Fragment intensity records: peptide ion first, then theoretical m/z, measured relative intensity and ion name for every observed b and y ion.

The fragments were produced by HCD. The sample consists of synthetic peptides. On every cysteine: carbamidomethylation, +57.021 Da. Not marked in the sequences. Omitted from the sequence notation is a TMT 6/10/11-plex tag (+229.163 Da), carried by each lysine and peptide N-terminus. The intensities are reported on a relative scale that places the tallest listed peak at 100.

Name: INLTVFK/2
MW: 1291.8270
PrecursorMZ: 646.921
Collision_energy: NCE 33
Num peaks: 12
343.254 100 b(1)
376.276 53 y(1)
457.297 57 b(2)
523.344 75 y(2)
570.381 46 b(3)
622.413 45 y(3)
671.429 52 b(4)
723.460 62 y(4)
770.497 36 b(5)
836.544 19 y(5)
917.566 17 b(6)
950.587 63 y(6)

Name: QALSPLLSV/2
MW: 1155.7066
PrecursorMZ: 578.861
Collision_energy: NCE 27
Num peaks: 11
118.086 5 y(1)
205.118 52 y(2)
318.202 11 y(3)
358.229 2 b(1)
429.266 4 b(2)
528.339 9 y(5)
542.350 13 b(3)
629.382 48 b(4)
839.519 100 b(6)
952.603 42 b(7)
1039.635 2 b(8)

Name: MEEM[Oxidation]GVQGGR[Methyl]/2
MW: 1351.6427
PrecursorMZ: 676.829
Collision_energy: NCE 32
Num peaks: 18
189.135 67 y(1)
246.156 8 y(2)
303.178 22 y(3)
361.211 93 b(1)
431.236 24 y(4)
490.253 95 b(2)
530.305 13 y(5)
587.326 56 y(6)
619.296 100 b(3)
734.361 28 y(7)
766.331 21 b(4)
823.353 29 b(5)
863.404 27 y(8)
922.421 51 b(6)
992.447 32 y(9)
1050.480 23 b(7)
1107.501 13 b(8)
1164.523 28 b(9)

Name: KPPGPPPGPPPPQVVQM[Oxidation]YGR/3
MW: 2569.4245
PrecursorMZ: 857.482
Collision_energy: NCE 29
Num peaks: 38
175.119 4 y(1)
232.140 1 y(2)
294.218 7 b(1)++
342.744 13 b(2)++
395.204 2 y(3)
419.781 72 b(4)++
468.308 56 b(5)++
516.834 10 b(6)++
547.277 2 y(9)++
587.428 45 b(1)
593.871 100 b(8)++
595.803 12 y(10)++
642.397 11 b(9)++
644.329 12 y(11)++
684.481 4 b(2)
690.924 1 b(10)++
692.856 17 y(12)++
769.366 2 y(6)
769.893 2 y(14)++
818.419 17 y(15)++
838.555 26 b(4)
866.946 9 y(16)++
868.435 2 y(7)
895.456 1 y(17)++
901.540 3 b(14)++
935.608 5 b(5)
951.074 2 b(15)++
992.509 12 y(19)++
1093.546 9 y(9)
1186.735 23 b(8)
1190.599 17 y(10)
1198.664 1 b(19)++
1287.651 18 y(11)
1384.704 8 y(12)
1441.726 6 y(13)
1538.778 14 y(14)
1635.831 7 y(15)
1732.884 1 y(16)